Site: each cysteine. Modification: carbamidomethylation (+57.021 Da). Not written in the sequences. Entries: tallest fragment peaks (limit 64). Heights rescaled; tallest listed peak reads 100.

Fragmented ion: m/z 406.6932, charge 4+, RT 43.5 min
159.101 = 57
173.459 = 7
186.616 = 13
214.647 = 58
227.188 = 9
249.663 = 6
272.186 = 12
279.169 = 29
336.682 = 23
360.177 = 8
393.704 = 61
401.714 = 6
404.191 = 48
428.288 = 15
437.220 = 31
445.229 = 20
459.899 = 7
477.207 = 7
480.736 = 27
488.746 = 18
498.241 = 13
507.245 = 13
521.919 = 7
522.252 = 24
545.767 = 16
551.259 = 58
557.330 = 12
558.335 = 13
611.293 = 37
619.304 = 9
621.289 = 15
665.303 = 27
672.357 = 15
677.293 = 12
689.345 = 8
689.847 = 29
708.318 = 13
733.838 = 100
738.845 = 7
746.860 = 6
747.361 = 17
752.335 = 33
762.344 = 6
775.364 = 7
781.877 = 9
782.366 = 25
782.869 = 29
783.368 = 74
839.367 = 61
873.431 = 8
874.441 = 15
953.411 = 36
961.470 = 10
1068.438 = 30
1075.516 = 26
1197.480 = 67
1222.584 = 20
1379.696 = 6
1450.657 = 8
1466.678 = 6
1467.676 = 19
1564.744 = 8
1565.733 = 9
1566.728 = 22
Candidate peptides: {"DDRFNSSNDERIR": 0.99}
Elemental formula: C64H102N24O26; Precursor mass error: +2.4 ppm; Intensity explained: 68%; Bond coverage: 12 of 12; Protein: Transient receptor potential cation channel subfamily M member 3 (Trpm3, J9SQF3); Protein positions: 1232-1244; Observed mass: 1622.744 Da
Fragment annotation:
159.101 = 57 = z_1
173.459 = 7 = none
186.616 = 13 = none
214.647 = 58 = z_3^2
227.188 = 9 = none
249.663 = 6 = none
272.186 = 12 = z_2
279.169 = 29 = z_4^2
336.682 = 23 = z_5^2
360.177 = 8 = none
393.704 = 61 = z_6^2
401.714 = 6 = none
404.191 = 48 = c_3
428.288 = 15 = z_3
437.220 = 31 = z_7^2
445.229 = 20 = none
459.899 = 7 = z_11^3
477.207 = 7 = c_8^2
480.736 = 27 = z_8^2
488.746 = 18 = none
498.241 = 13 = z_12^3
507.245 = 13 = none
521.919 = 7 = none
522.252 = 24 = none
545.767 = 16 = none
551.259 = 58 = c_4
557.330 = 12 = z_4
558.335 = 13 = z_4+1
611.293 = 37 = z_10^2
619.304 = 9 = none
621.289 = 15 = none
665.303 = 27 = c_5
672.357 = 15 = z_5
677.293 = 12 = c_11^2
689.345 = 8 = z_11^2
689.847 = 29 = none
708.318 = 13 = none
733.838 = 100 = c_12^2
738.845 = 7 = none
746.860 = 6 = z_12^2
747.361 = 17 = none
752.335 = 33 = c_6
762.344 = 6 = none
775.364 = 7 = none
781.877 = 9 = none
782.366 = 25 = none
782.869 = 29 = none
783.368 = 74 = none
839.367 = 61 = c_7
873.431 = 8 = z_7
874.441 = 15 = z_7+1
953.411 = 36 = c_8
961.470 = 10 = z_8+1
1068.438 = 30 = c_9
1075.516 = 26 = z_9+1
1197.480 = 67 = c_10
1222.584 = 20 = z_10+1
1379.696 = 6 = none
1450.657 = 8 = none
1466.678 = 6 = c_12
1467.676 = 19 = none
1564.744 = 8 = none
1565.733 = 9 = none
1566.728 = 22 = none

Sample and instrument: Organism: Mus musculus. Sample conditions: run type: fraction series; strain: C57BL/6; material: cerebellum; extract: synaptosome fraction; treatment: DSSO cross-linking; fraction: SCX fraction 19. Protein cleavage by trypsin. Instrument used: LTQ Orbitrap Elite. Fragmentation used: ETD.